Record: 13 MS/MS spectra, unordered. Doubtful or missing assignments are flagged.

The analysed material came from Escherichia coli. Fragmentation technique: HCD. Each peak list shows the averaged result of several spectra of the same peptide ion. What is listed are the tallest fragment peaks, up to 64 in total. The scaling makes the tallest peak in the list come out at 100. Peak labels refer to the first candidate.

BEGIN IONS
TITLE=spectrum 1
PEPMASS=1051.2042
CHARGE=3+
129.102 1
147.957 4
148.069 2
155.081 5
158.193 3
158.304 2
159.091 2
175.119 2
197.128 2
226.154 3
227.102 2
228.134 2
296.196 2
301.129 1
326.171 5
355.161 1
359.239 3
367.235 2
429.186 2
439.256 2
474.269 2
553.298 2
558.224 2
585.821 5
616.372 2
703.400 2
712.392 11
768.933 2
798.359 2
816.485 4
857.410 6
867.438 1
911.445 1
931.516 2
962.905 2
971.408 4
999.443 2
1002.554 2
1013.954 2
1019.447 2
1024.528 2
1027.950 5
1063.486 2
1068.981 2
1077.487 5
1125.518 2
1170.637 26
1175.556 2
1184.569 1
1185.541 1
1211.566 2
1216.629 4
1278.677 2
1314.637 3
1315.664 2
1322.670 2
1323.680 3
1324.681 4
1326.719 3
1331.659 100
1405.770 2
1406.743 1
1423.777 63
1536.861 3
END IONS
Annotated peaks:
- 616.372: y_6+
- 703.400: y_7+ +S
- 816.485: y_8+ +L
- 931.516: y_9+ +D
- 1002.554: y_10+ +A
- 1170.637: y_12+ +PA
- 585.821: y_12++
- 1326.719: y_14+ +GV
- 1423.777: y_15+ +P
- 712.392: y_15++
- 1536.861: y_16+ +I
- 768.933: y_16++
- 129.102: y_1-H2O+
- 1405.770: y_15-H2O+
- 1406.743: y_15-NH3+
- 355.161: internal PAAD
- 367.235: internal IPGV
- 159.091: imm W
Shortlist:
- WQEEQEGAC(+57.02)LVITAIPGVPAADLSGADLLK: 90%
Monoisotopic mass: 3150.5907 Da | Bond coverage: 9 of 29 | Residues whose order the peaks leave open: W1-A14, G17-V18, P19-A20, G25-K30

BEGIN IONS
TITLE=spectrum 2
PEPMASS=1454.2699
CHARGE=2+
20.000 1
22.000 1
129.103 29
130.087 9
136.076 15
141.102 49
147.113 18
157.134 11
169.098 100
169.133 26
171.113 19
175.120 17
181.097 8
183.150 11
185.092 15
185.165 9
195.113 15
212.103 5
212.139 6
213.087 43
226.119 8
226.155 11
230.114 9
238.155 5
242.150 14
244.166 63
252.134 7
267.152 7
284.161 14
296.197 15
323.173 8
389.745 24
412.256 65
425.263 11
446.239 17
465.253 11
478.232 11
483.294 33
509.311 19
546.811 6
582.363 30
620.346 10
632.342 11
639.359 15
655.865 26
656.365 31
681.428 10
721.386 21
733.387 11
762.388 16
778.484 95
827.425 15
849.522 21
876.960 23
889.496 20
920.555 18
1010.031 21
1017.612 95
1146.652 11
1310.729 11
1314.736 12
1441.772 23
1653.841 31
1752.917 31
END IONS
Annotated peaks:
- 147.113: y_1+ +K
- 244.166: y_2+ +P
- 412.256: y_4+ +PA
- 483.294: y_5+ +A
- 582.363: y_6+ +V
- 681.428: y_7+ +V
- 778.484: y_8+ +P
- 849.522: y_9+ +A
- 920.555: y_10+ +A
- 1017.612: y_11+ +P
- 1146.652: y_12+ +E
- 1314.736: y_14+ +PA
- 889.496: y_19++
- 169.098: b_2+ +PA
- 129.103: y_1-H2O+
- 130.087: y_1-NH3+
- 226.155: y_2-H2O+
- 141.102: a_2+
- 171.113: internal VA
- 185.092: internal PD-CO
- 195.113: internal PP
- 213.087: internal PD
- 296.197: internal PVV
Shortlist:
- PALATFAM(+15.99)PDVPPAPTPAEPAAPVVAPAPK: 90%
Monoisotopic mass: 2906.5252 Da | Bond coverage: 14 of 29 | Residues whose order the peaks leave open: P1-A2, L3-V11, P12-T16, P17-A18, P27-A28

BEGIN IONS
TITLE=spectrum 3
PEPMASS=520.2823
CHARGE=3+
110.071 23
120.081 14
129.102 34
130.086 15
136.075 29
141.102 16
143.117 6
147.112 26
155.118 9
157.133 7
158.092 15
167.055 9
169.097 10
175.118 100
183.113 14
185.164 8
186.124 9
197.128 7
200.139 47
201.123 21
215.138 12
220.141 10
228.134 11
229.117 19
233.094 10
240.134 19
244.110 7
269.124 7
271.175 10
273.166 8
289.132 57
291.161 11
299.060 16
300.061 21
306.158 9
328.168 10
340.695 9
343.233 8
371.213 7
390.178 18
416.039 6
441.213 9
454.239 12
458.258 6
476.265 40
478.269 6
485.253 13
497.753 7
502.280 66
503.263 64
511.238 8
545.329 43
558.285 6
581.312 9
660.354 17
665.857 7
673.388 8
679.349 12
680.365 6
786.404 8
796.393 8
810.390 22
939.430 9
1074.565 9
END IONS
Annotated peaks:
- 147.112: y_1+ +K
- 545.329: y_5+
- 273.166: y_5++
- 660.354: y_6+ +D
- 1074.565: y_10+
- 228.134: b_2+ +NI
- 786.404: b_7+
- 129.102: y_1-H2O+
- 130.086: y_1-NH3+
- 200.139: a_2+
- 271.175: a_3+
Shortlist:
- NIAK(+58.01)TEAIDPTTVK: 90%
Monoisotopic mass: 1557.8250 Da | Bond coverage: 6 of 13 | Residues whose order the peaks leave open: N1-I2, A3-K4, T5-A7, P10-V13

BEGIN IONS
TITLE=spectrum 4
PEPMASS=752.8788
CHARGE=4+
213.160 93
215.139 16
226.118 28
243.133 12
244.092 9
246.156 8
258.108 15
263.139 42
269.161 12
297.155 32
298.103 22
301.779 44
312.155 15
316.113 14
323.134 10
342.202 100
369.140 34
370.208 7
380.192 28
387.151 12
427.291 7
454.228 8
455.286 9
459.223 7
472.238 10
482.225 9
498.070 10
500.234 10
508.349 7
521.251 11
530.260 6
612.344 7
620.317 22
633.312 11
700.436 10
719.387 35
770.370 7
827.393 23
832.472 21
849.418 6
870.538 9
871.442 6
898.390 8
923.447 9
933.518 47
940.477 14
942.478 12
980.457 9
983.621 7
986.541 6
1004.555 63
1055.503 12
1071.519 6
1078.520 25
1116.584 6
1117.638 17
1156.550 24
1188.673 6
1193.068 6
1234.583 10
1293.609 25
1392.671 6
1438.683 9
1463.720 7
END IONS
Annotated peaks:
- 246.156: y_2+ +AR
- 633.312: y_6+
- 770.370: y_7+ +H
- 827.393: y_8+ +G
- 940.477: y_9+ +I
- 1055.503: y_10+ +D
- 1156.550: y_11+ +T
- 1293.609: y_12+ +H
- 1392.671: y_13+ +V
- 1463.720: y_14+ +A
- 849.418: y_16++ +AY
- 213.160: b_2+ +IV
- 342.202: b_3+ +E
- 455.286: b_4+ +L
- 427.291: a_4+
- 226.118: internal PAG
- 297.155: internal PAGA
- 312.155: internal PVD
Shortlist:
- IVELPAGATPVDF(+0.98)AYAVHTDIGHAC(+57.02)VGAR: 99%
Monoisotopic mass: 3007.4862 Da | Bond coverage: 14 of 28 | Residues whose order the peaks leave open: I1-V2, P5-F13, A14-Y15, A24-G27, A28-R29

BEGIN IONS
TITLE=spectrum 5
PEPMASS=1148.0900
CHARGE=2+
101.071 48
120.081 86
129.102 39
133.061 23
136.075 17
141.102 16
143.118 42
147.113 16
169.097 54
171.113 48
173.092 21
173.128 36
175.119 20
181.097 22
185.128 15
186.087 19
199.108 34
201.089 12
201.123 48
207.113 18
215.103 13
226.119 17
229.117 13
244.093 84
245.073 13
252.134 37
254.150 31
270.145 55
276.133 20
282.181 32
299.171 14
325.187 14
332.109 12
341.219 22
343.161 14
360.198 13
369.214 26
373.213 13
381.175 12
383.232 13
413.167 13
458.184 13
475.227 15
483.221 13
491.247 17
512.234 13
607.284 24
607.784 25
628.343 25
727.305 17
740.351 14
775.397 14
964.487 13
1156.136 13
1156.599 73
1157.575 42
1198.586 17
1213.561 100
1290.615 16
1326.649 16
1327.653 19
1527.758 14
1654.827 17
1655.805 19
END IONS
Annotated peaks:
- 175.119: y_1+ +R
- 360.198: y_3+ +AN
- 475.227: y_4+ +D
- 727.305: y_6+ +HD
- 1213.561: y_10+
- 607.284: y_10++
- 1326.649: y_11+ +I
- 1654.827: y_15+
- 101.071: a_1+
- 120.081: imm F
- 607.784: y_10++ isotope
- 1327.653: y_11+ isotope
- 1655.805: y_15+ isotope
Shortlist:
- QQVVSVGASLIPFLEHDDANR: 90%
Monoisotopic mass: 2294.1655 Da | Bond coverage: 7 of 20 | Residues whose order the peaks leave open: Q1-V6, G7-L10, P12-E15, H16-D17, A19-N20

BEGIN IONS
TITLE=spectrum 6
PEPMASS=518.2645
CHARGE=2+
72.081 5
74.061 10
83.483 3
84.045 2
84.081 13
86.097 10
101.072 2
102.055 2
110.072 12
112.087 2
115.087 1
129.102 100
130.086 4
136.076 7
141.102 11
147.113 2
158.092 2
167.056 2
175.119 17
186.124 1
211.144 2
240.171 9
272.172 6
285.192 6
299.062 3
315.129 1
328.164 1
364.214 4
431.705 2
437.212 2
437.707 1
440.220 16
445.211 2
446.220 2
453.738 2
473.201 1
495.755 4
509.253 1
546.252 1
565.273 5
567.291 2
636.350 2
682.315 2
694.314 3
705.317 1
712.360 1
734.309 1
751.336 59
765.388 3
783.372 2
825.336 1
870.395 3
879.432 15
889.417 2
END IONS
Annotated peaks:
- 175.119: y_1+ +R
- 437.212: y_3+ +FD
- 565.273: y_4+ +Q
- 694.314: y_5+ +E
- 751.336: y_6+ +G
- 879.432: y_7+ +K
- 440.220: y_7++
- 285.192: b_2+ +(+57.02)-VK
- 158.092: y_1-NH3+
- 734.309: y_6-NH3+
- 431.705: y_7-NH3++
- 129.102: a_1+
- 186.124: internal KG
- 315.129: internal GEQ
- 72.081: imm V
- 84.045: imm E-H2O
- 84.081: imm K-NH3
- 101.072: imm Q
- 102.055: imm E
- 112.087: imm R-NH3
Shortlist:
- (+57.02)-VKGEQFDR: 99%
Monoisotopic mass: 1034.5145 Da | Bond coverage: 6 of 7 | Residues whose order the peaks leave open: F6-D7

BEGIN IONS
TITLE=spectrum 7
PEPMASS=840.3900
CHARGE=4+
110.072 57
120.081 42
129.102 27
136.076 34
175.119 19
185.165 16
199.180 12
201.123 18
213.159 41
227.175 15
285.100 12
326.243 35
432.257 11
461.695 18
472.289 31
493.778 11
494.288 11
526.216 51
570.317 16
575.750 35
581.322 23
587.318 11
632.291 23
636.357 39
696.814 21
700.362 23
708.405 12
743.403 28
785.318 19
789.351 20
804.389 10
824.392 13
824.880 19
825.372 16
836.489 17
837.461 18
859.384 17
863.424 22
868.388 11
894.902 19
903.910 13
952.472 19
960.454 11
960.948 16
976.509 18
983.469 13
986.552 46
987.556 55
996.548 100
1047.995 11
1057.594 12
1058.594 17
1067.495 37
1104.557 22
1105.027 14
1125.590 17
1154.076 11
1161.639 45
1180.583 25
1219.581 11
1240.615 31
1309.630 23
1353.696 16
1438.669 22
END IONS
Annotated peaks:
- 175.119: y_1+ +R
- 432.257: y_3+ +KE
- 708.405: y_5+ +YL
- 952.472: y_7+ +DE
- 1067.495: y_8+ +D
- 1180.583: y_9+ +L
- 1309.630: y_10+ +E
- 1438.669: y_11+ +E
- 1105.027: y_19++
- 285.100: b_2+ +HM(+15.99)
- 785.318: b_8+
- 461.695: b_9++ +H
- 526.216: b_10++ +E
- 575.750: b_11++ +V
- 632.291: b_12++ +I
- 696.814: b_13++ +E
- 825.372: b_16++ +GQ(+0.98)A
- 960.948: b_19++ +SAL
- 824.392: p-CH4SO++++
- 110.072: imm H
- 136.076: imm Y
Shortlist:
- HM(+15.99)TADAAAHEVIEGQ(+0.98)ASALEELDDEYLKER: 95%
- H(+15.99)MTADAAAHEVIEGQ(+0.98)ASALEELDDEYLKER: 5%
Monoisotopic mass: 3357.5307 Da | Bond coverage: 16 of 29 | Residues whose order the peaks leave open: H1-M2, T3-A8, G14-A16, S17-L19, D24-E25, Y26-L27, K28-E29

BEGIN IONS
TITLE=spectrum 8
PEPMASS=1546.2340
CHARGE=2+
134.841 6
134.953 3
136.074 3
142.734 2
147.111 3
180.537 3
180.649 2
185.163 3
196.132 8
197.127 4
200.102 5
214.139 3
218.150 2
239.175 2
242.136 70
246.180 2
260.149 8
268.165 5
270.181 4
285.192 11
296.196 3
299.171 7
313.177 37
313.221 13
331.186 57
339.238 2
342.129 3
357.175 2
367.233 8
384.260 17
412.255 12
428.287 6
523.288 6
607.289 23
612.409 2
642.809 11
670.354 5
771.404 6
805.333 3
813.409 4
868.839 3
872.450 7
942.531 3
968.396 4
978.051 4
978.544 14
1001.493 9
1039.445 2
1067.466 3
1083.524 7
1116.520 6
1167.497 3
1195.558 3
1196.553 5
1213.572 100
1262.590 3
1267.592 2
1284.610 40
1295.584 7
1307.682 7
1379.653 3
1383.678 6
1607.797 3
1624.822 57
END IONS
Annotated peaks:
- 147.111: y_1+ +K
- 246.180: y_2+ +V
- 523.288: y_4+ +NY
- 670.354: y_5+ +F
- 771.404: y_6+ +T
- 872.450: y_7+ +T
- 1001.493: y_8+ +E
- 1116.520: y_9+ +D
- 1213.572: y_10+ +P
- 1284.610: y_11+ +A
- 1383.678: y_12+ +V
- 1624.822: y_15+ +AGL
- 1195.558: y_10-H2O+
- 1196.553: y_10-NH3+
- 1267.592: y_11-NH3+
- 1607.797: y_15-NH3+
- 268.165: internal VAP
- 270.181: internal GLV
- 342.129: internal PDE
- 136.074: imm Y
Shortlist:
- M(+15.99)TLC(+57.02)NMAIEMGAKAGLVAPDETTFNYVK: 40%
- MTLC(+57.02)NMAIEM(+15.99)GAKAGLVAPDETTFNYVK: 25%
- MTLC(+57.02)NM(+15.99)AIEMGAKAGLVAPDETTFNYVK: 25%

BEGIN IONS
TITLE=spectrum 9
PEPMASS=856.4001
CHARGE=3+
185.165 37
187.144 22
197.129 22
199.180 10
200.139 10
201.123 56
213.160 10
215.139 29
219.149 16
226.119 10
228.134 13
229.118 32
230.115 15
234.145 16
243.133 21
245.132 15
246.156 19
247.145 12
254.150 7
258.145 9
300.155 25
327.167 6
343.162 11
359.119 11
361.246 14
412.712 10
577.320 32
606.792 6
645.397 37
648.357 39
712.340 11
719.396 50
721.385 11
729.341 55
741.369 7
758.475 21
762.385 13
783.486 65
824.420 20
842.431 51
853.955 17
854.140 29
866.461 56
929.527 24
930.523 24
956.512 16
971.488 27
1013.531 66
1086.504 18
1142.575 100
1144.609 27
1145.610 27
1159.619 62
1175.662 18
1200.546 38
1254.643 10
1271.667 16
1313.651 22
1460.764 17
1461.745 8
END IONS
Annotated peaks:
- 234.145: y_2+ +SK
- 577.320: y_5+ +TIE
- 648.357: y_6+ +A
- 719.396: y_7+ +A
- 866.461: y_8+ +F
- 1013.531: y_9+ +F
- 1142.575: y_10+ +E
- 343.162: internal DNI
- 359.119: internal EDN
Shortlist:
- MTFSTDGTIEDNIEFFAATIESK: 90%
Monoisotopic mass: 2566.1785 Da | Bond coverage: 7 of 22 | Residues whose order the peaks leave open: M1-I13, T19-E21, S22-K23

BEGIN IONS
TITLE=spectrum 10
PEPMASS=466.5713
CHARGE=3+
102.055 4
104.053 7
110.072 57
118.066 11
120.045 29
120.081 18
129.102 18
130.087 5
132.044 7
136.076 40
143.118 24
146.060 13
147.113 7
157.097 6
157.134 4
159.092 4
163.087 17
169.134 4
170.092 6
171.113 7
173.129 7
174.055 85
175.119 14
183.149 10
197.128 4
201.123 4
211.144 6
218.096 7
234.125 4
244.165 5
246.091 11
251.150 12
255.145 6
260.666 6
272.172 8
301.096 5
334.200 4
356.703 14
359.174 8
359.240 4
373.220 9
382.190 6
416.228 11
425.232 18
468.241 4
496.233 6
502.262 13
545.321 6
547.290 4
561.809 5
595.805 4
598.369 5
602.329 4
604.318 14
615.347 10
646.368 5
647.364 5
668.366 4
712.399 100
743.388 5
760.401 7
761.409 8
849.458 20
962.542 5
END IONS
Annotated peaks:
- 175.119: y_1+ +R
- 272.172: y_2+ +P
- 373.220: y_3+ +T
- 502.262: y_4+ +E
- 615.347: y_5+ +L
- 712.399: y_6+ +P
- 356.703: y_6++
- 849.458: y_7+ +H
- 425.232: y_7++
- 962.542: y_8+ +L
- 547.290: y_9++ +M
- 604.318: y_10++ +N
- 255.145: y_2-NH3+
- 416.228: y_7-H2O++
- 595.805: y_10-NH3++
- 163.087: a_1+
- 183.149: internal PL-CO
- 211.144: internal PL
- 218.096: internal NM-CO
- 246.091: internal NM
- 251.150: internal LH
- 359.174: internal NML
- 382.190: internal MLH
- 496.233: internal NMLH
- 102.055: imm E
- 104.053: imm M
- 110.072: imm H
- 159.092: imm W
Shortlist:
- W(+3.99)NMLHPLETPR: 99%
Monoisotopic mass: 1396.6922 Da | Bond coverage: 10 of 10 | Residues whose order the peaks leave open: none

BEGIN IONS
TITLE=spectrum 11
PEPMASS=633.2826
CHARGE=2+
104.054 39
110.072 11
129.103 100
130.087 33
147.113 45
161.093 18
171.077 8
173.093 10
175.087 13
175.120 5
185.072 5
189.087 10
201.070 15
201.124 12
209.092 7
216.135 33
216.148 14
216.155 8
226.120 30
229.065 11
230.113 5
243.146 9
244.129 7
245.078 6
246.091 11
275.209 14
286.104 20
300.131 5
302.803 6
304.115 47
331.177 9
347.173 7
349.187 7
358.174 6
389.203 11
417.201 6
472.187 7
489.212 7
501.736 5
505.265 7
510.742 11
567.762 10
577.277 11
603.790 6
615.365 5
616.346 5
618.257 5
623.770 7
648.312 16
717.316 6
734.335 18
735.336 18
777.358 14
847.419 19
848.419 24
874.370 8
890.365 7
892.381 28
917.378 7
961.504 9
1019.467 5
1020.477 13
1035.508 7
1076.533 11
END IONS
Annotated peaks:
- 147.113: y_1+ +K
- 349.187: y_2+ +W(+15.99)
- 577.277: y_5+ +GGN
- 648.312: y_6+ +A
- 777.358: y_7+ +E
- 892.381: y_8+ +D
- 1020.477: y_9+ +K
- 510.742: y_9++
- 567.762: y_10++ +N
- 246.091: b_2+ +MN
- 489.212: b_4+ +KD
- 618.257: b_5+ +E
- 917.378: b_9+
- 129.103: y_1-H2O+
- 130.087: y_1-NH3+
- 331.177: y_2-H2O+
- 874.370: y_8-H2O+
- 501.736: y_9-H2O++
- 229.065: b_2-NH3+
- 472.187: b_4-NH3+
- 300.131: internal AGGN
- 358.174: internal NKD
- 104.054: imm M
Shortlist:
- MNKDEAGGNW(+15.99)K: 99%
Monoisotopic mass: 1264.5506 Da | Bond coverage: 8 of 10 | Residues whose order the peaks leave open: G7-N9

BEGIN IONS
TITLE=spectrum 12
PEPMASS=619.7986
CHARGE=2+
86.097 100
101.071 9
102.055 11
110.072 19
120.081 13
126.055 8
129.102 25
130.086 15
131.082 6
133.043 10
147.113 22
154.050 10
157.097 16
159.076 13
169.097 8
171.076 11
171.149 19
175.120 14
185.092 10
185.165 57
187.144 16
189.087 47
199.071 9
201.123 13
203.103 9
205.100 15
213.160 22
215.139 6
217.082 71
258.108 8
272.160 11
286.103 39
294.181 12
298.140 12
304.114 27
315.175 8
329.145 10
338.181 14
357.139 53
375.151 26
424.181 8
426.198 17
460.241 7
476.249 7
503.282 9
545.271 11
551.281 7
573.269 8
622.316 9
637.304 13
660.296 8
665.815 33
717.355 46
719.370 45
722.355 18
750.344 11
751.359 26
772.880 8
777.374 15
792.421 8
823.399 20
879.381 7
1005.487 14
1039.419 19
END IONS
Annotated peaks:
- 147.113: y_1+ +K
- 294.181: y_2+ +F
- 551.281: y_4+ +EQ
- 622.316: y_5+ +A
- 751.359: y_6+ +P(+31.99)
- 217.082: b_2+ +SE
- 304.114: b_3+ +S
- 375.151: b_4+ +A
- 129.102: y_1-H2O+
- 130.086: y_1-NH3+
- 1005.487: y_9-NH3+
- 199.071: b_2-H2O+
- 286.103: b_3-H2O+
- 357.139: b_4-H2O+
- 189.087: a_2+
- 131.082: internal SA-CO
- 159.076: internal SA
- 258.108: internal EQ
- 272.160: internal SAI
- 329.145: internal AEQ
- 86.097: imm L/I
- 101.071: imm Q
- 102.055: imm E
- 120.081: imm F
Shortlist:
- SESAIP(+31.99)AEQFK: 99%
Monoisotopic mass: 1237.5826 Da | Bond coverage: 8 of 10 | Residues whose order the peaks leave open: S1-E2, E8-Q9

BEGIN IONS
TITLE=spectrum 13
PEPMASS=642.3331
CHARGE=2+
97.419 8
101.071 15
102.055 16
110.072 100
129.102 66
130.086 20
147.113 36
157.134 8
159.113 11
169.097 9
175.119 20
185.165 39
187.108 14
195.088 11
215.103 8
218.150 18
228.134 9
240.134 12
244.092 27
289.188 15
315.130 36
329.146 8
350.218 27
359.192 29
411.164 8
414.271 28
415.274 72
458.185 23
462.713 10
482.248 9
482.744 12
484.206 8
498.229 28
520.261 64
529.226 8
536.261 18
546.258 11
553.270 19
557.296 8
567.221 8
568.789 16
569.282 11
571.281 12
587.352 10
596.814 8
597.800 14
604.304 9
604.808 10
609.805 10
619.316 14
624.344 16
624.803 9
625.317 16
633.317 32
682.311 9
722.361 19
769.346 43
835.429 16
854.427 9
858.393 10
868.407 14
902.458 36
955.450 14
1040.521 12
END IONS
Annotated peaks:
- 147.113: y_1+ +K
- 218.150: y_2+ +A
- 289.188: y_3+ +A
- 587.352: y_6+ +GLQ
- 902.458: y_9+ +GEE
- 520.261: y_10++ +H
- 569.282: b_11++
- 129.102: y_1-H2O+
- 130.086: y_1-NH3+
- 101.071: imm Q
- 102.055: imm E
- 110.072: imm H
Shortlist:
- LV(+31.99)HGEEGLQAAK: 99%
Monoisotopic mass: 1282.6517 Da | Bond coverage: 6 of 11 | Residues whose order the peaks leave open: L1-V2, G4-E6, G7-Q9